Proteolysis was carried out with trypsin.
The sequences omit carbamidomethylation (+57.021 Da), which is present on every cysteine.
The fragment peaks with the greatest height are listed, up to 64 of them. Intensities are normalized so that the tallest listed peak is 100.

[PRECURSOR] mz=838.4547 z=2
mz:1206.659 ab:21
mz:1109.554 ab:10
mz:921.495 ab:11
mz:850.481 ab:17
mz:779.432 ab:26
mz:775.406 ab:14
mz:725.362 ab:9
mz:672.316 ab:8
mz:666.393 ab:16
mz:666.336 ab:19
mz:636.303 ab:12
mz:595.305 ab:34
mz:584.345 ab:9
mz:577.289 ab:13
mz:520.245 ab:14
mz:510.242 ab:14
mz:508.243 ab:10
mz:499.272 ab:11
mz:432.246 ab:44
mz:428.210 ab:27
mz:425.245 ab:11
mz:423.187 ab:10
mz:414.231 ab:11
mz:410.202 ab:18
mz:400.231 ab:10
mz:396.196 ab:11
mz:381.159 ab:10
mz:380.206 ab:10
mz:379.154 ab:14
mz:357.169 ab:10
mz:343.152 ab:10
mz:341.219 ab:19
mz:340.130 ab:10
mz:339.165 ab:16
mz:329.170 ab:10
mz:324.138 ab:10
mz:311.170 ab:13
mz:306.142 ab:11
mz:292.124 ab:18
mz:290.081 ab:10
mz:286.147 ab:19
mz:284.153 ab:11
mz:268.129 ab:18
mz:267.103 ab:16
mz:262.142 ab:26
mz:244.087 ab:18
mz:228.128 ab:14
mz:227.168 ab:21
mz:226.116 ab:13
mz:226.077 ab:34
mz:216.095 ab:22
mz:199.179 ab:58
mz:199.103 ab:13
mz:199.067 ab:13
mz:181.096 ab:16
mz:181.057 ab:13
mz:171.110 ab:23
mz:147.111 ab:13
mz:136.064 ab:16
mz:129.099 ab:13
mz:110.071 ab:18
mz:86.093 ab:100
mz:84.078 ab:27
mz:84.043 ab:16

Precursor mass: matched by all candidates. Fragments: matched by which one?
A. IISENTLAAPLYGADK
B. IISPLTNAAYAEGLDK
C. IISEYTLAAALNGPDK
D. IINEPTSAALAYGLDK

IINEPTSAALAYGLDK, labeled D. Ion matches (b and y): 5 for A, 5 for B, 4 for C and 13 for D.

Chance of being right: 99%
Assignments: 147.11 [y1], 262.14 [y2], 432.25 [y4], 595.31 [y5], 666.34 [y6], 779.43 [y7], 850.48 [y8], 921.50 [y9], 1109.55 [y11], 1206.66 [y12], 725.36 [y14^2], 227.17 [b2], 341.22 [b3], 129.10 [y1-H2O], 414.23 [y4-H2O], 577.29 [y5-H2O], 199.18 [a2], 292.12 [internal AYG], 428.21 [internal PTSAA], 84.04 [imm(E-H2O)], 84.08 [imm(K-NH3)]